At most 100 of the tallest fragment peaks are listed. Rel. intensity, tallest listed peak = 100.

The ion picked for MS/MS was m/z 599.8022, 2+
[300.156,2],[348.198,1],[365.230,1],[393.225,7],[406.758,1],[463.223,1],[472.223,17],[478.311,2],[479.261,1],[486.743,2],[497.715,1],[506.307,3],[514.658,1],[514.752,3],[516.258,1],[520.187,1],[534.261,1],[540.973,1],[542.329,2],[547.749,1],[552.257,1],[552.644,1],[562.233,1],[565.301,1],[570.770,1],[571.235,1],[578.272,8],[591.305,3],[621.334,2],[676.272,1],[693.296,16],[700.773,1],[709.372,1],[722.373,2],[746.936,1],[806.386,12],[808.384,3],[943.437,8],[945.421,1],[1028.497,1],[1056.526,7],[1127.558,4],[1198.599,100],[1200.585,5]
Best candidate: AALHIDTGMNR
Reliability: 99%
Mods: none
Chemical formula: C49H83N17O16S
Precursor error: -2.2 ppm
Matched intensity: 81%
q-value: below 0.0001
Taxon: Caulobacter vibrioides
Precursor neutral mass: 1197.590 Da
Order not fixed by the main ion series: G8-R11
Fragment matches:
a4	365.230
b4	393.225
y8-H2O++	463.223
y8++	472.223
a5	478.311
int LHID	479.261
b5	506.307
y5	578.272
b6	621.334
y6-NH3	676.272
y6	693.296
b7	722.373
y7	806.386
y8	943.437
y9	1056.526
y10	1127.558
precursor	1198.599

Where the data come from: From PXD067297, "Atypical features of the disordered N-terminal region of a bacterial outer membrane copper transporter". Sample source (organism): Caulobacter vibrioides NA1000. Experimental condition: strain: NA1000; medium: PYE. Cleaved with trypsin. Instrument | timsTOF Pro.